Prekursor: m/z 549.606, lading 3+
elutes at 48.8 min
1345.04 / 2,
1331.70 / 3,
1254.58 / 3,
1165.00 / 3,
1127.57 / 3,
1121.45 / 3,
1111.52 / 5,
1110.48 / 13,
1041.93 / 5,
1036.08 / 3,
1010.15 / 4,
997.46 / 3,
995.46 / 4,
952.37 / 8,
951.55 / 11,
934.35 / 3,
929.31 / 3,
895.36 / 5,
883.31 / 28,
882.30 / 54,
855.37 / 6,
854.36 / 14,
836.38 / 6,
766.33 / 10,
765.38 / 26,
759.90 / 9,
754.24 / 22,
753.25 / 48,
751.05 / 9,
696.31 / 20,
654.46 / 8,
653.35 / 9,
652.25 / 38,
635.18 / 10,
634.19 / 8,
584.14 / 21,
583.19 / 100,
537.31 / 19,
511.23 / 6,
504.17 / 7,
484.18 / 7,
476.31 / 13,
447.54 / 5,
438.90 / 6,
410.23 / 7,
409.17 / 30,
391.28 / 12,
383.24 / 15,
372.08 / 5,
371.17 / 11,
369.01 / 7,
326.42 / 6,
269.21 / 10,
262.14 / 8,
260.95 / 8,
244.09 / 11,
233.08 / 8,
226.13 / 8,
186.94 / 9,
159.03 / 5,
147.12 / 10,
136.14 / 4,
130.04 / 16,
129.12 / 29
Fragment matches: 583.19 (b5) | 882.30 (b8) | 753.25 (b7) | 652.25 (y5) | 409.17 (y3) | 129.12 (y1-H2O) | 883.31 (b8 13C) | 765.38 (y6) | 754.24 (b7 13C) | 584.14 (b5 13C) | 696.31 (b6) | 537.31 (y4) | 383.24 (y6++) | 476.31 (y8++) | 1110.48 (b10) | 951.55 (y8) | 244.09 (y2-H2O) | 371.17 (b3) | 147.12 (y1) | 269.21 (y4++) | 635.18 (y5-NH3) | 766.33 (y6 13C) | 751.05 (b13++) | 653.35 (y5 13C) | 262.14 (y2) | 952.37 (y8 13C) | 410.23 (y3 13C) | 1111.52 (b10 13C) | 995.46 (b9)
Ranked matches:
  (+42.01)-GDRPDLGEIDKFDK (99%)
Monoisotopic mass: 1645.7948 Da | Backbone bonds with an ion: 10 of 13 | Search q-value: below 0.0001 | Measured neutral mass: 1645.796 Da

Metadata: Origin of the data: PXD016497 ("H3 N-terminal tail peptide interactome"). Taxon: Xenopus laevis. For digestion, trypsin was used. Acquisition details: instrument Orbitrap Fusion, fragmentation HCD. MS2 resolution: low (0.5 m/z tolerance).